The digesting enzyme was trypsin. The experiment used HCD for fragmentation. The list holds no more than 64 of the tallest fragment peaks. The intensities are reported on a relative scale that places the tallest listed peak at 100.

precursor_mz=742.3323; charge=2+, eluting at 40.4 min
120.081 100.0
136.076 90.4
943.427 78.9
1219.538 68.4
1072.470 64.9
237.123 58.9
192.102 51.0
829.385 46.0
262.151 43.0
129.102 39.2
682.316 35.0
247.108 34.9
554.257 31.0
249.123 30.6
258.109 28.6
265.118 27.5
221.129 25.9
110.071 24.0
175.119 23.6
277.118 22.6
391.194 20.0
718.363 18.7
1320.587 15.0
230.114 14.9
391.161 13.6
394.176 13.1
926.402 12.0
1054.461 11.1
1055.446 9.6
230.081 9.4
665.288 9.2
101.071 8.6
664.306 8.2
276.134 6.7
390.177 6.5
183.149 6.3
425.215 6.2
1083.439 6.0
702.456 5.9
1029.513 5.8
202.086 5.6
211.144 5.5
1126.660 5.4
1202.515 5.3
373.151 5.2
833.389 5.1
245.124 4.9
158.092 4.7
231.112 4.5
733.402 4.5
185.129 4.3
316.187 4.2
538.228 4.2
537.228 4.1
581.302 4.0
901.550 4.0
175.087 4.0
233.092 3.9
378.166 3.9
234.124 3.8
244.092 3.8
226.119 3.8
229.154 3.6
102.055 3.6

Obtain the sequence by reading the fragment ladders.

The precursor ion (m/z 742.3323, charge 2+) has a neutral mass of 1482.650 Da.

For the y series, read from the C-terminus and start from water plus a proton (19.018):
y1 175.119: +156.101 = R
y2 262.151: +87.032 = S
y3 391.194: +129.043 = a gap consistent with E
y4 554.257: +163.063 = Y
y5 682.316: +128.059 = Q
y6 829.385: +147.069 = F
y7 943.427: +114.042 = N
y8 1072.470: +129.043 = E
y9 1219.538: +147.068 = F
y10 1320.587: +101.049 = T
Remaining mass between the last y ion and MH+: 163.07 = Y

These singly charged ions give only part of the sequence: YTFENFQY[129.043 Da]SR.

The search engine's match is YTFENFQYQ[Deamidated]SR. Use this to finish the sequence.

Gap 129.043 -> Q[Deamidated] (129.043)
The peptide's calculated mass is 1482.642 Da.

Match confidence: high, 99%
Interpreted peaks: 101.071: imm Q, 102.055: imm E, 120.081: imm F, 136.076: imm Y, 158.092: y(1)-NH3, 175.119: y(1), 221.129: TF-CO internal, 231.112: TF-H2O internal, 237.123: a(2), 244.092: EN internal, 245.124: y(2)-NH3, 247.108: b(2)-H2O, 249.123: TF internal, 262.151: y(2), 265.118: b(2), 276.134: FQ internal, 277.118: FE internal, 373.151: FEN-H2O internal, 378.166: TFE internal, 390.177: NFQ internal, 391.161: FEN internal, 391.194: y(3), 394.176: b(3)-H2O, 537.228: y(4)-NH3, 538.228: FENF internal, 554.257: y(4), 664.306: y(5)-H2O, 665.288: y(5)-NH3, 682.316: y(5), 829.385: y(6), 926.402: y(7)-NH3, 943.427: y(7), 1054.461: y(8)-H2O, 1055.446: y(8)-NH3, 1072.470: y(8), 1202.515: y(9)-NH3, 1219.538: y(9), 1320.587: y(10)